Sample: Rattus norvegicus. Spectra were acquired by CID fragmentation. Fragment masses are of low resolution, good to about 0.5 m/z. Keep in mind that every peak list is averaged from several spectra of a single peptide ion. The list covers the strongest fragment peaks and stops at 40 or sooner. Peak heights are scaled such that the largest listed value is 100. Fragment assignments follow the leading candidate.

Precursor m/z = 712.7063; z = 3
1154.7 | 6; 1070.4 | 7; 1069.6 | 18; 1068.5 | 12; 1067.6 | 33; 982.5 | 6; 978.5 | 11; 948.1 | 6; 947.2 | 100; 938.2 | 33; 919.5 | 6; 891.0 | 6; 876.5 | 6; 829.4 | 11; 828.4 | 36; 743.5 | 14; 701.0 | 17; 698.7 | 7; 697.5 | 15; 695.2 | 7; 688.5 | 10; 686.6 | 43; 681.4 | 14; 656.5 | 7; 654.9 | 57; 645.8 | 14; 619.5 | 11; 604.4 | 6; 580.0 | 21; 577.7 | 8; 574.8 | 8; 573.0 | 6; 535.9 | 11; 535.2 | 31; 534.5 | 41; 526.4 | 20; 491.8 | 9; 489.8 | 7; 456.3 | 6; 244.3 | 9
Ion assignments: {"244.3": "y_2", "456.3": "b_11++", "491.8": "b_12++", "526.4": "b_13-H2O++", "534.5": "y_11++", "535.2": "b_13++", "574.8": "b_14-H2O++", "577.7": "y_12++", "604.4": "y_13-H2O++", "619.5": "b_15++", "645.8": "b_16-H2O++", "654.9": "b_16++", "656.5": "b_8", "688.5": "y_15-H2O++", "697.5": "y_15++", "743.5": "b_9", "828.4": "y_8", "829.4": "y_8 M+1", "919.5": "y_21++", "938.2": "b_22-H2O++", "947.2": "b_22++", "982.5": "b_12", "1067.6": "y_11", "1068.5": "y_11 M+1", "1069.6": "b_13", "1070.4": "b_13 M+1", "1154.7": "y_12"}
Possible peptides:
1) RAASAAGASPAASPAAPESGTIPK, fairly high
Molecular formula: C90H150N28O32
Calculated mass: 2135.0971 Da
Cleavages seen: 9 of 23
Protein match: Alkyldihydroxyacetonephosphate synthase, peroxisomal (Agps, Q9EQR2)
Protein positions: 48-71
Residues whose order the peaks leave open: R1-A3, S4-A8, P10-A11, P14-A15, P17-I22, P23-K24